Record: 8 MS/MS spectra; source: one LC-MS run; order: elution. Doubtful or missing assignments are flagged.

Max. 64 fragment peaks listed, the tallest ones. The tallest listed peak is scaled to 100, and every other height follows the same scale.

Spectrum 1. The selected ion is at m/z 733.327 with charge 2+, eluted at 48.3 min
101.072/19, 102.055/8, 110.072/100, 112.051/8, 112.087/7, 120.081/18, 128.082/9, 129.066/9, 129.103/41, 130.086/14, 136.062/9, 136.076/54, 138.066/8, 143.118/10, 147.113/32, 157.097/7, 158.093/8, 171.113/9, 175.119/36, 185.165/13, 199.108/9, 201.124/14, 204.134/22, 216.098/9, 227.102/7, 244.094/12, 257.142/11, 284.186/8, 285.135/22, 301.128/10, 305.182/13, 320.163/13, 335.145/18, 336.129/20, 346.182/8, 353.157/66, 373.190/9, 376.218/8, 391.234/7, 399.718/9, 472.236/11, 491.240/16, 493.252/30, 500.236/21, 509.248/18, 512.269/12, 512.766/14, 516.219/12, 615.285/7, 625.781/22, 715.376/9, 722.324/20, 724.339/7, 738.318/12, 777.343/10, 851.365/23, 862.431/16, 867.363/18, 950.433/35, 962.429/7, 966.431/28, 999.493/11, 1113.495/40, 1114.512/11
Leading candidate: no reliable match

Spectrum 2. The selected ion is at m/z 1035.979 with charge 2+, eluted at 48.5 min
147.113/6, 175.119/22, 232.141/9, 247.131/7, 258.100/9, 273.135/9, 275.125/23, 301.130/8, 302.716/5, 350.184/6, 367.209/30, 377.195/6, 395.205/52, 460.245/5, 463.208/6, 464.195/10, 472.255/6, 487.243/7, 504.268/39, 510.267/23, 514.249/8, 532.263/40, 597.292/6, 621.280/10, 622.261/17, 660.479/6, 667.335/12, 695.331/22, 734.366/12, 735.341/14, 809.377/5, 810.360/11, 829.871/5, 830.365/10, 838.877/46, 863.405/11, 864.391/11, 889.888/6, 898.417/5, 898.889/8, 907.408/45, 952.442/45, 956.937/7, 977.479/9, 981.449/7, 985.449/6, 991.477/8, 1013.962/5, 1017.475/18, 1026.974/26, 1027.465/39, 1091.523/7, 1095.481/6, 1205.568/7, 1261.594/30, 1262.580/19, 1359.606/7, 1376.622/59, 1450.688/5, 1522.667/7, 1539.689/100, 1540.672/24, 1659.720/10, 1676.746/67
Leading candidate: TGVHHYNGNN[Deamidated]IELGTAC[Carbamidomethyl]GR (confidence 45%); alternatively TGVHHYN[Deamidated]GNNIELGTAC[Carbamidomethyl]GR (confidence 5%)
Assignments (first sequence):
147.113/6 unknown, 175.119/22 y1, 232.141/9 y2, 247.131/7 internal HH-CO, 258.100/9 unknown, 273.135/9 internal HY-CO, 275.125/23 internal HH, 301.130/8 internal HY, 302.716/5 unknown, 350.184/6 unknown, 367.209/30 a4, 377.195/6 b4-H2O, 395.205/52 b4, 460.245/5 unknown, 463.208/6 y4, 464.195/10 unknown, 472.255/6 unknown, 487.243/7 unknown, 504.268/39 a5, 510.267/23 unknown, 514.249/8 b5-H2O, 532.263/40 b5, 597.292/6 unknown, 621.280/10 y6, 622.261/17 unknown, 660.479/6 unknown, 667.335/12 a6, 695.331/22 b6, 734.366/12 y7, 735.341/14 unknown, 809.377/5 b7, 810.360/11 unknown, 829.871/5 y15-H2O^2+, 830.365/10 y15-NH3^2+, 838.877/46 y15^2+, 863.405/11 y8, 864.391/11 unknown, 889.888/6 unknown, 898.417/5 y16-H2O^2+, 898.889/8 y16-NH3^2+, 907.408/45 y16^2+, 952.442/45 unknown, 956.937/7 y17^2+, 977.479/9 unknown, 981.449/7 unknown, 985.449/6 y18^2+, 991.477/8 unknown, 1013.962/5 unknown, 1017.475/18 unknown, 1026.974/26 p-H2O^2+, 1027.465/39 p-NH3^2+, 1091.523/7 y10, 1095.481/6 b10, 1205.568/7 y11, 1261.594/30 unknown, 1262.580/19 y12, 1359.606/7 y13-NH3, 1376.622/59 y13, 1450.688/5 b13, 1522.667/7 y14-NH3, 1539.689/100 y14, 1540.672/24 unknown, 1659.720/10 y15-NH3, 1676.746/67 y15

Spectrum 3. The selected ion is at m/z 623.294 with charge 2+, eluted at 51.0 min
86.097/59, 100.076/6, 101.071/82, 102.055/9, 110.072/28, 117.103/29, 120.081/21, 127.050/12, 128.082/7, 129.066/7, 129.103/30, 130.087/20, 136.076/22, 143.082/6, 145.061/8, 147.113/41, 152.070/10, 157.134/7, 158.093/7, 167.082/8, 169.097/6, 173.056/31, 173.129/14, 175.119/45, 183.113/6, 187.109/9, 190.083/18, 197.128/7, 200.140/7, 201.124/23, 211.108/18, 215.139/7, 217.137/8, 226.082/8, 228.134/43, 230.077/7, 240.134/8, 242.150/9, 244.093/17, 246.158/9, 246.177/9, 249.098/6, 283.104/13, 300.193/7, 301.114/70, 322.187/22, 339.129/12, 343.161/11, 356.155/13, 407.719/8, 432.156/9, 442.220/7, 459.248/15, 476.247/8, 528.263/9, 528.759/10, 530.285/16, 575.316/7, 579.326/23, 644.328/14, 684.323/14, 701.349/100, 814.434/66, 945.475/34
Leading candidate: GN[Deamidated]QMLGNAHFR (confidence 98%)
Assignments:
86.097/59 imm L/I, 100.076/6 unknown, 101.071/82 imm Q, 102.055/9 unknown, 110.072/28 imm H, 117.103/29 unknown, 120.081/21 imm F, 127.050/12 unknown, 128.082/7 unknown, 129.066/7 unknown, 129.103/30 unknown, 130.087/20 unknown, 136.076/22 unknown, 143.082/6 unknown, 145.061/8 a2, 147.113/41 unknown, 152.070/10 unknown, 157.134/7 unknown, 158.093/7 y1-NH3, 167.082/8 unknown, 169.097/6 unknown, 173.056/31 b2, 173.129/14 unknown, 175.119/45 y1, 183.113/6 unknown, 187.109/9 unknown, 190.083/18 unknown, 197.128/7 unknown, 200.140/7 unknown, 201.124/23 unknown, 211.108/18 unknown, 215.139/7 unknown, 217.137/8 unknown, 226.082/8 unknown, 228.134/43 unknown, 230.077/7 unknown, 240.134/8 unknown, 242.150/9 unknown, 244.093/17 internal N[Deamidated]Q, 246.158/9 unknown, 246.177/9 unknown, 249.098/6 unknown, 283.104/13 b3-H2O, 300.193/7 unknown, 301.114/70 b3, 322.187/22 y2, 339.129/12 unknown, 343.161/11 unknown, 356.155/13 unknown, 407.719/8 y7^2+, 432.156/9 b4, 442.220/7 y3-NH3, 459.248/15 y3, 476.247/8 unknown, 528.263/9 unknown, 528.759/10 y9-NH3^2+, 530.285/16 y4, 575.316/7 unknown, 579.326/23 unknown, 644.328/14 y5, 684.323/14 y6-NH3, 701.349/100 y6, 814.434/66 y7, 945.475/34 y8

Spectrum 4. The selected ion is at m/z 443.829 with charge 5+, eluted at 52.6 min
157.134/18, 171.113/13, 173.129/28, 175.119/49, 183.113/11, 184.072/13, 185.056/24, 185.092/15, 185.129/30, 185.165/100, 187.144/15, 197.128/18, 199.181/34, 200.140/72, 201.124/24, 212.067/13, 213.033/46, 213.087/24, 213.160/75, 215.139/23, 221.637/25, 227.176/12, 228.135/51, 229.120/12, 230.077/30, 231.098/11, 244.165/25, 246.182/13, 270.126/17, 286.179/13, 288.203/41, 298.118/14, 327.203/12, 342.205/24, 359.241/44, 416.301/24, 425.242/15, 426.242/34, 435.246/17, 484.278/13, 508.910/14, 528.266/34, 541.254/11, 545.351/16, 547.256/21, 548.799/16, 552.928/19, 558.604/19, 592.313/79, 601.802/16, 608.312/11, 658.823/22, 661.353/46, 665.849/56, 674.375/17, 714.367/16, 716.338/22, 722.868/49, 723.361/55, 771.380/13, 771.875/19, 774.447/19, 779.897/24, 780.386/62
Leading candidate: LVETVNNN[Deamidated]FSERHEEIRK (confidence 45%); alternatively LVETVNN[Deamidated]NFSERHEEIRK (confidence 40%); alternatively LVETVN[Deamidated]NNFSERHEEIRK (confidence 10%)
Assignments (first sequence):
157.134/18 unknown, 171.113/13 unknown, 173.129/28 unknown, 175.119/49 unknown, 183.113/11 unknown, 184.072/13 unknown, 185.056/24 unknown, 185.092/15 unknown, 185.129/30 unknown, 185.165/100 a2, 187.144/15 unknown, 197.128/18 unknown, 199.181/34 unknown, 200.140/72 y3-NH3^2+, 201.124/24 unknown, 212.067/13 unknown, 213.033/46 unknown, 213.087/24 unknown, 213.160/75 b2, 215.139/23 unknown, 221.637/25 unknown, 227.176/12 unknown, 228.135/51 unknown, 229.120/12 unknown, 230.077/30 unknown, 231.098/11 unknown, 244.165/25 unknown, 246.182/13 unknown, 270.126/17 unknown, 286.179/13 unknown, 288.203/41 unknown, 298.118/14 unknown, 327.203/12 unknown, 342.205/24 b3, 359.241/44 unknown, 416.301/24 y3, 425.242/15 b4-H2O, 426.242/34 unknown, 435.246/17 unknown, 484.278/13 y7^2+, 508.910/14 unknown, 528.266/34 unknown, 541.254/11 unknown, 545.351/16 y4, 547.256/21 unknown, 548.799/16 y8^2+, 552.928/19 unknown, 558.604/19 y13^3+, 592.313/79 y9^2+, 601.802/16 unknown, 608.312/11 unknown, 658.823/22 unknown, 661.353/46 unknown, 665.849/56 y10^2+, 674.375/17 y5, 714.367/16 y11-H2O^2+, 716.338/22 unknown, 722.868/49 unknown, 723.361/55 y11^2+, 771.380/13 b13^2+, 771.875/19 y12-NH3^2+, 774.447/19 unknown, 779.897/24 unknown, 780.386/62 y12^2+

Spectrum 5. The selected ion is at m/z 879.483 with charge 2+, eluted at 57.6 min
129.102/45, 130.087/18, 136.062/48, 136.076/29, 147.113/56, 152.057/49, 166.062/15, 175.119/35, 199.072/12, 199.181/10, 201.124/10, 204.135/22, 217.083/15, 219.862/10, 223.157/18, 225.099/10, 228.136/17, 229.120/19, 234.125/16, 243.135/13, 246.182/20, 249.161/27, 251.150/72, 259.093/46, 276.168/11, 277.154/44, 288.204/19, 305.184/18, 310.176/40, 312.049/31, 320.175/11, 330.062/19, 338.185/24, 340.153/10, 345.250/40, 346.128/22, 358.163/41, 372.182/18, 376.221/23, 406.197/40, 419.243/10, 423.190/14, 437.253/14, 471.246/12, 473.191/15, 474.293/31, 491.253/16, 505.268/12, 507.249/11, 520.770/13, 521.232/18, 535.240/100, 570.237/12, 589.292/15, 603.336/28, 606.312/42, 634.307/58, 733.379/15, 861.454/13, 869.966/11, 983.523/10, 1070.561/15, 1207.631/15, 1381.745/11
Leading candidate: LHSVLHSHELLDATGK via the M+1 peak (confidence 90%)
Assignments:
129.102/45 y1-H2O, 130.087/18 y1-NH3, 136.062/48 unknown, 136.076/29 unknown, 147.113/56 y1, 152.057/49 unknown, 166.062/15 unknown, 175.119/35 unknown, 199.072/12 unknown, 199.181/10 unknown, 201.124/10 unknown, 204.135/22 y2, 217.083/15 unknown, 219.862/10 unknown, 223.157/18 a2, 225.099/10 unknown, 228.136/17 unknown, 229.120/19 unknown, 234.125/16 unknown, 243.135/13 unknown, 246.182/20 unknown, 249.161/27 unknown, 251.150/72 b2, 259.093/46 unknown, 276.168/11 unknown, 277.154/44 unknown, 288.204/19 unknown, 305.184/18 y3, 310.176/40 unknown, 312.049/31 unknown, 320.175/11 b3-H2O, 330.062/19 unknown, 338.185/24 b3, 340.153/10 unknown, 345.250/40 unknown, 346.128/22 unknown, 358.163/41 unknown, 372.182/18 unknown, 376.221/23 y4, 406.197/40 unknown, 419.243/10 b4-H2O, 423.190/14 unknown, 437.253/14 b4, 471.246/12 internal ELLD, 473.191/15 unknown, 474.293/31 unknown, 491.253/16 y5, 505.268/12 unknown, 507.249/11 unknown, 520.770/13 b9^2+, 521.232/18 unknown, 535.240/100 unknown, 570.237/12 unknown, 589.292/15 unknown, 603.336/28 unknown, 606.312/42 unknown, 634.307/58 unknown, 733.379/15 unknown, 861.454/13 unknown, 869.966/11 p-H2O^2+, 983.523/10 y9, 1070.561/15 y10, 1207.631/15 unknown, 1381.745/11 b12

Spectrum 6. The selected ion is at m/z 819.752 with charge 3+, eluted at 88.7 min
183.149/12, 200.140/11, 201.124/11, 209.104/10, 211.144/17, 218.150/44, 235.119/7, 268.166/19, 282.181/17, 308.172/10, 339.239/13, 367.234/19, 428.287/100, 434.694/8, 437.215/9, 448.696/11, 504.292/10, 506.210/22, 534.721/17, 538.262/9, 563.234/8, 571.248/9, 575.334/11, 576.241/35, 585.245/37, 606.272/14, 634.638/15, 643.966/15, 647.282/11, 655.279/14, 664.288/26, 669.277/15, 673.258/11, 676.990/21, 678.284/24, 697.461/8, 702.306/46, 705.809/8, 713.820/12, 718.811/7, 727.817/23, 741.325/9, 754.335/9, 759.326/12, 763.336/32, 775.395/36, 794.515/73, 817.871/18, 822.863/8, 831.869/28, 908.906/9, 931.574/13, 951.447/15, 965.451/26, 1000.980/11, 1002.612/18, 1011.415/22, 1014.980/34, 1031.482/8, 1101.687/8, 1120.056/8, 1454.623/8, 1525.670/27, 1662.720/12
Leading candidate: EREATDGHDGTWVAHPGLVPLAK via the M+1 peak (confidence 98%)
Assignments:
183.149/12 internal PL-CO, 200.140/11 y2-H2O, 201.124/11 y2-NH3, 209.104/10 internal AH, 211.144/17 internal PL, 218.150/44 y2, 235.119/7 internal HP, 268.166/19 internal PGL, 282.181/17 internal PLA, 308.172/10 internal VAH, 339.239/13 unknown, 367.234/19 internal PGLV, 428.287/100 y4, 434.694/8 unknown, 437.215/9 unknown, 448.696/11 b8^2+, 504.292/10 unknown, 506.210/22 b9^2+, 534.721/17 b10^2+, 538.262/9 unknown, 563.234/8 unknown, 571.248/9 unknown, 575.334/11 unknown, 576.241/35 b11-H2O^2+, 585.245/37 b11^2+, 606.272/14 unknown, 634.638/15 unknown, 643.966/15 unknown, 647.282/11 unknown, 655.279/14 unknown, 664.288/26 unknown, 669.277/15 b12-H2O^2+, 673.258/11 unknown, 676.990/21 unknown, 678.284/24 b12^2+, 697.461/8 y7, 702.306/46 b6, 705.809/8 unknown, 713.820/12 unknown, 718.811/7 b13-H2O^2+, 727.817/23 b13^2+, 741.325/9 unknown, 754.335/9 b14-H2O^2+, 759.326/12 b7, 763.336/32 b14^2+, 775.395/36 unknown, 794.515/73 y8, 817.871/18 unknown, 822.863/8 b15-H2O^2+, 831.869/28 b15^2+, 908.906/9 b17^2+, 931.574/13 y9, 951.447/15 unknown, 965.451/26 b18^2+, 1000.980/11 unknown, 1002.612/18 y10, 1011.415/22 b9, 1014.980/34 b19^2+, 1031.482/8 unknown, 1101.687/8 y11, 1120.056/8 b21^2+, 1454.623/8 b13, 1525.670/27 b14, 1662.720/12 b15

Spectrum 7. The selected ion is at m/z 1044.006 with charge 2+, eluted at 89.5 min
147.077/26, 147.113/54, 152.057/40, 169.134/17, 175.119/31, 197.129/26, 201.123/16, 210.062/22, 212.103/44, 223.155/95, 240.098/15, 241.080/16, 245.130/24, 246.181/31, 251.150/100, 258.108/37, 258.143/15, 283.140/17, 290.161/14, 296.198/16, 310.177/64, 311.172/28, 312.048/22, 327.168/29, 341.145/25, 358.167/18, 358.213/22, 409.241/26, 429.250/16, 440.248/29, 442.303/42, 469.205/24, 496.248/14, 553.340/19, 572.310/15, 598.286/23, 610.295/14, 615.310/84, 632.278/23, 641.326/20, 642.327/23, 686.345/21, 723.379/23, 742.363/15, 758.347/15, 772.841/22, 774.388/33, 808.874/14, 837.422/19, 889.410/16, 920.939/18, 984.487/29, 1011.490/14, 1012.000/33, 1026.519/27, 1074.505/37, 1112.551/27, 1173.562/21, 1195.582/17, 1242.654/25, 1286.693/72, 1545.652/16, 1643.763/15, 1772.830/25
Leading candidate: HLGSTNLNFQM[Oxidation]QQYVYK (confidence 99%)
Assignments:
147.077/26 unknown, 147.113/54 y1, 152.057/40 unknown, 169.134/17 unknown, 175.119/31 unknown, 197.129/26 unknown, 201.123/16 unknown, 210.062/22 unknown, 212.103/44 unknown, 223.155/95 a2, 240.098/15 unknown, 241.080/16 unknown, 245.130/24 unknown, 246.181/31 unknown, 251.150/100 b2, 258.108/37 unknown, 258.143/15 internal LGS, 283.140/17 unknown, 290.161/14 b3-H2O, 296.198/16 unknown, 310.177/64 y2, 311.172/28 unknown, 312.048/22 unknown, 327.168/29 unknown, 341.145/25 unknown, 358.167/18 unknown, 358.213/22 unknown, 409.241/26 y3, 429.250/16 unknown, 440.248/29 unknown, 442.303/42 unknown, 469.205/24 unknown, 496.248/14 b5, 553.340/19 unknown, 572.310/15 y4, 598.286/23 unknown, 610.295/14 b6, 615.310/84 unknown, 632.278/23 unknown, 641.326/20 unknown, 642.327/23 unknown, 686.345/21 unknown, 723.379/23 b7, 742.363/15 unknown, 758.347/15 b13^2+, 772.841/22 unknown, 774.388/33 unknown, 808.874/14 unknown, 837.422/19 b8, 889.410/16 b15^2+, 920.939/18 unknown, 984.487/29 b9, 1011.490/14 unknown, 1012.000/33 p-CH4SO^2+, 1026.519/27 unknown, 1074.505/37 unknown, 1112.551/27 b10, 1173.562/21 unknown, 1195.582/17 b11-CH4SO, 1242.654/25 unknown, 1286.693/72 unknown, 1545.652/16 unknown, 1643.763/15 unknown, 1772.830/25 unknown

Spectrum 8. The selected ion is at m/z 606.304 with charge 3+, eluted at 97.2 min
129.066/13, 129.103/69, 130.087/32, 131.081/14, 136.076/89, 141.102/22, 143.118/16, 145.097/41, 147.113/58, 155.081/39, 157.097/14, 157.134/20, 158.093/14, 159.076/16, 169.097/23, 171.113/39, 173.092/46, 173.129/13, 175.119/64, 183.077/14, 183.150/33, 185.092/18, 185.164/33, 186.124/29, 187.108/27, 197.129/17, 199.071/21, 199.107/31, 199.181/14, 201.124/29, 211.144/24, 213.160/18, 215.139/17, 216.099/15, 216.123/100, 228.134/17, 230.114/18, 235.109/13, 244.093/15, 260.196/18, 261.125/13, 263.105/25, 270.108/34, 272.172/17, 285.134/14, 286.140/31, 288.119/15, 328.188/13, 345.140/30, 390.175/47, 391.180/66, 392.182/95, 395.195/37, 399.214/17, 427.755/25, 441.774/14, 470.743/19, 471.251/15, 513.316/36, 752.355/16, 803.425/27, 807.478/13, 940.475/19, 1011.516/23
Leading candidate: QAIDDYVAHC[Carbamidomethyl]NIQLR via the M+1 peak (confidence 70%)
Assignments:
129.066/13 unknown, 129.103/69 unknown, 130.087/32 unknown, 131.081/14 unknown, 136.076/89 imm Y, 141.102/22 unknown, 143.118/16 unknown, 145.097/41 unknown, 147.113/58 unknown, 155.081/39 unknown, 157.097/14 unknown, 157.134/20 unknown, 158.093/14 y1-NH3, 159.076/16 unknown, 169.097/23 unknown, 171.113/39 unknown, 173.092/46 unknown, 173.129/13 unknown, 175.119/64 y1, 183.077/14 b2-NH3, 183.150/33 unknown, 185.092/18 unknown, 185.164/33 unknown, 186.124/29 unknown, 187.108/27 unknown, 197.129/17 unknown, 199.071/21 unknown, 199.107/31 unknown, 199.181/14 unknown, 201.124/29 unknown, 211.144/24 unknown, 213.160/18 unknown, 215.139/17 unknown, 216.099/15 unknown, 216.123/100 unknown, 228.134/17 unknown, 230.114/18 unknown, 235.109/13 unknown, 244.093/15 unknown, 260.196/18 unknown, 261.125/13 unknown, 263.105/25 unknown, 270.108/34 unknown, 272.172/17 unknown, 285.134/14 unknown, 286.140/31 unknown, 288.119/15 unknown, 328.188/13 unknown, 345.140/30 unknown, 390.175/47 unknown, 391.180/66 unknown, 392.182/95 unknown, 395.195/37 unknown, 399.214/17 unknown, 427.755/25 unknown, 441.774/14 unknown, 470.743/19 y7^2+, 471.251/15 unknown, 513.316/36 unknown, 752.355/16 y12^2+, 803.425/27 y6, 807.478/13 unknown, 940.475/19 y7, 1011.516/23 y8

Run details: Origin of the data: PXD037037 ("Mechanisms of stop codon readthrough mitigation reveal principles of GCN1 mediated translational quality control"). The study covers Caenorhabditis elegans and Homo sapiens. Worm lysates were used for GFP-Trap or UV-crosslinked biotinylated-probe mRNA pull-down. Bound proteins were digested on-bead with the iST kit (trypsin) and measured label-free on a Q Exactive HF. Proteolytic enzyme: trypsin. Spectra from Q Exactive HF, fragmentation method HCD.